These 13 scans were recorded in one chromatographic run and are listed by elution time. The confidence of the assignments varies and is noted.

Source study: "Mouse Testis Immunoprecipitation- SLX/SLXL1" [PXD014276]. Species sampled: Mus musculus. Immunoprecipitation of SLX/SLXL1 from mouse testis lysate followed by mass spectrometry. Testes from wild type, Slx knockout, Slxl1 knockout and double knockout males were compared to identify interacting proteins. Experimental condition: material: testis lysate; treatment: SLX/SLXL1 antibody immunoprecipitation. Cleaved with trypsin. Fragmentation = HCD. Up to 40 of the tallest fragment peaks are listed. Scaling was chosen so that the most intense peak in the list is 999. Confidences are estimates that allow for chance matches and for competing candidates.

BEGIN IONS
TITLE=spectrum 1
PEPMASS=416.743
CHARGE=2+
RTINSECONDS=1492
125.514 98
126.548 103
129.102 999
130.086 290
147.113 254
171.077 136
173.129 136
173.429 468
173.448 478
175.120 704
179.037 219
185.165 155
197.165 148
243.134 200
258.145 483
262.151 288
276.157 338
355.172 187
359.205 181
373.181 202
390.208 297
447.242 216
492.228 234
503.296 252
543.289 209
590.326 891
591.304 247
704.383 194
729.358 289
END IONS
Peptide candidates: {"KLVTDEK": "90%"}
Modifications: none; Elemental formula: C36H65N9O13; Cleavages seen: 5 of 6; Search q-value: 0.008
Fragment ions: 129.102 y1-H2O, 130.086 y1-NH3, 147.113 y1, 258.145 y2-H2O, 276.157 y2, 492.228 y4, 591.304 y5, 704.383 y6

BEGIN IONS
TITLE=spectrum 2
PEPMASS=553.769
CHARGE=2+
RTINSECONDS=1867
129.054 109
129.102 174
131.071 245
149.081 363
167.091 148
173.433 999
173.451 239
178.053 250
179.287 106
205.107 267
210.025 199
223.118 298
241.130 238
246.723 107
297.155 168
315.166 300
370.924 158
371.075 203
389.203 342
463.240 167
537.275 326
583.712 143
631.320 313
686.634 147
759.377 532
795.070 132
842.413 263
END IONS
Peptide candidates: no reliable match

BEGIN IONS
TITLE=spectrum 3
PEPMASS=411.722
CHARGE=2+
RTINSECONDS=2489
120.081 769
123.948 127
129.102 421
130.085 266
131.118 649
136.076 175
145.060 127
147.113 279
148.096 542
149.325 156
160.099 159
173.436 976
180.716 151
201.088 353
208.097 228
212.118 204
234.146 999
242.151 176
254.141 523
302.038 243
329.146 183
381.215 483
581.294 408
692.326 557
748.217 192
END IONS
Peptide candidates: {"LQEAFSK": "70%"}
Fragment ions: 120.081 immonium F, 129.102 y1-H2O, 130.085 y1-NH3, 147.113 y1, 201.088 EA internal, 234.146 y2, 242.151 b2, 329.146 QEA internal, 381.215 y3, 581.294 y5, 692.326 y6-NH3

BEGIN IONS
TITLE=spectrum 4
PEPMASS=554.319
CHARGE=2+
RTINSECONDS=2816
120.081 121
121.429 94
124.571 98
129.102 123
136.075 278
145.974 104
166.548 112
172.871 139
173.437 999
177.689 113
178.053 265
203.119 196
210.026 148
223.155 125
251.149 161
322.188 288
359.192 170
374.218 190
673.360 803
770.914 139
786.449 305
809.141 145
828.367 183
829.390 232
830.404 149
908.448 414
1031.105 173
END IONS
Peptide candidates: {"AIHIIGEQAR": "50%"}
Fragment ions: 322.188 b3, 374.218 y3, 673.360 y6, 786.449 y7

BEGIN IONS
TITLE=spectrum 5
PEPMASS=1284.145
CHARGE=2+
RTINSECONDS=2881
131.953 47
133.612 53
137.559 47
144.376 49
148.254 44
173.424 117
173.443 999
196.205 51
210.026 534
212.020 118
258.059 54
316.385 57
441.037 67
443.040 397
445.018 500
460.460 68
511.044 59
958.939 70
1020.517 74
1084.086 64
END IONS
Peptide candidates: no peptide assigned

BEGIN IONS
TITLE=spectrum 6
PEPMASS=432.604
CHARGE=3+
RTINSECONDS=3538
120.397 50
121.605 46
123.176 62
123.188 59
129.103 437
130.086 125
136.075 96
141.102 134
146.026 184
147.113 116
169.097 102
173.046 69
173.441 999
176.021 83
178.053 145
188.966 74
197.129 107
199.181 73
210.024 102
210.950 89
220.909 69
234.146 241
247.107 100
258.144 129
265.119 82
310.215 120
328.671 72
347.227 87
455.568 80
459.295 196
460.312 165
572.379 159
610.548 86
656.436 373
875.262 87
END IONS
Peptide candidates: {"LPATEKPVLLSK": "90%"}
Modifications: none; Elemental formula: C60H106N14O17; Cleavages seen: 5 of 11; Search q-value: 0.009
Fragment ions: 129.103 y1-H2O, 130.086 y1-NH3, 147.113 y1, 234.146 y2, 310.215 PVL internal, 347.227 y3, 460.312 y4, 656.436 y6

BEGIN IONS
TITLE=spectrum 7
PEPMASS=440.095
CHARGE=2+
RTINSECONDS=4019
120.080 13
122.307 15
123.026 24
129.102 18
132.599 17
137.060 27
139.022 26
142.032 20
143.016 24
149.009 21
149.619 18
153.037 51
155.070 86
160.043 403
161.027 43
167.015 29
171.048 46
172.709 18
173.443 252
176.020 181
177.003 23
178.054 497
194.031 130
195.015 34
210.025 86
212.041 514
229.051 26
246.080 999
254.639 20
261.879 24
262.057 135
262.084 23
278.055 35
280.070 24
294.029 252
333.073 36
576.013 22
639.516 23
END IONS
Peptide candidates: not identified

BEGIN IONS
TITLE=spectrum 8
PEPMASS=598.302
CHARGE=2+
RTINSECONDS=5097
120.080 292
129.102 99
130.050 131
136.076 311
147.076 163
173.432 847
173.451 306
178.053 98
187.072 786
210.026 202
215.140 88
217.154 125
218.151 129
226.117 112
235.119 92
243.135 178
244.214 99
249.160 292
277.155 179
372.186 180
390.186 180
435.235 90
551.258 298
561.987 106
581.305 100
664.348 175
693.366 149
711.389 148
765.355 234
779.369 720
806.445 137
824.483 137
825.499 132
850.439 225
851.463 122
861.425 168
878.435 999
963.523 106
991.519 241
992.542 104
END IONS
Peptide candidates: not identified

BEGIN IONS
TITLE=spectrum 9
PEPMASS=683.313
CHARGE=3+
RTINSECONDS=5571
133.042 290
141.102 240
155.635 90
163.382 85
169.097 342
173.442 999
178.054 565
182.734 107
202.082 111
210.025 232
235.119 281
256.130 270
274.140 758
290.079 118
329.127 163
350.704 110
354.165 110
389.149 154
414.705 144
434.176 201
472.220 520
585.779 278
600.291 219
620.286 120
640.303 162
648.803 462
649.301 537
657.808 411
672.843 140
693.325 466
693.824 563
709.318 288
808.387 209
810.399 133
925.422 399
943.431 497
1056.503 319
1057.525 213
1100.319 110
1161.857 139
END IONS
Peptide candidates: unassigned

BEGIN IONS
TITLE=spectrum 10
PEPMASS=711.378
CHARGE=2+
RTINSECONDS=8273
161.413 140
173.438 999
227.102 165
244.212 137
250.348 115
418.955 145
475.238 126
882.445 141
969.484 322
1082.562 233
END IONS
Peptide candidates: {"EPLLEC[Carbamidomethyl]YTKLR": "90%"}
Modifications: carbamidomethylation on C6; Elemental formula: C63H104N16O19S; Cleavages seen: 3 of 10; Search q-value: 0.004
Fragment ions: 227.102 b2, 969.484 y7, 1082.562 y8

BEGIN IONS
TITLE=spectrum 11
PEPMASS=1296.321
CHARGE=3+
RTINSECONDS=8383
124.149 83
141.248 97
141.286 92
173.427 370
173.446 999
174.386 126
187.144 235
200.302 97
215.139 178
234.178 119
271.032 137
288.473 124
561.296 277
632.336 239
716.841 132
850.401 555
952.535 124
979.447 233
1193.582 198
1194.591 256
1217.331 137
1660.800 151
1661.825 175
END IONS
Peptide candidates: {"TLLPNLYHVGGASWAGASGLSSSPIQETLESMAGEVTR": "60%"}
Fragment ions: 187.144 a2, 215.139 b2, 561.296 y5, 632.336 y6, 716.841 y13-H2O 2+, 850.401 y8, 952.535 b8, 979.447 y9, 1193.582 y11, 1194.591 y11 isotope, 1660.800 y15

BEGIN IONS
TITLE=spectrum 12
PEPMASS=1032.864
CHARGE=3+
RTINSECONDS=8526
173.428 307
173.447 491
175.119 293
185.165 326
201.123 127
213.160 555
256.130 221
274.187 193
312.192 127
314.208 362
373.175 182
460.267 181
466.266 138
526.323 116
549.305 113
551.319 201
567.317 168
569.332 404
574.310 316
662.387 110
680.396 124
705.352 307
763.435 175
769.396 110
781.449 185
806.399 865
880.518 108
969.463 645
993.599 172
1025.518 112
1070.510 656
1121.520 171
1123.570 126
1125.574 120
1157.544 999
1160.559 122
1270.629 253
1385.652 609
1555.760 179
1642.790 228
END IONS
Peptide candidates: no reliable match

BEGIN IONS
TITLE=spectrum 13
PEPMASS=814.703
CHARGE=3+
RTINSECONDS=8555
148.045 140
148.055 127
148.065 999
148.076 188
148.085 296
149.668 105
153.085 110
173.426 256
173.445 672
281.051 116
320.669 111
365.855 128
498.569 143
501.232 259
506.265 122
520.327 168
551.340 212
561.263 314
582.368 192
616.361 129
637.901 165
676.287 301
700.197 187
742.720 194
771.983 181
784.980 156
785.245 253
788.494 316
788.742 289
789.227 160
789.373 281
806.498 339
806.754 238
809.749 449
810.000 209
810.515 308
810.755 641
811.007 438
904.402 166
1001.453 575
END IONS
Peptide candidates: no confident match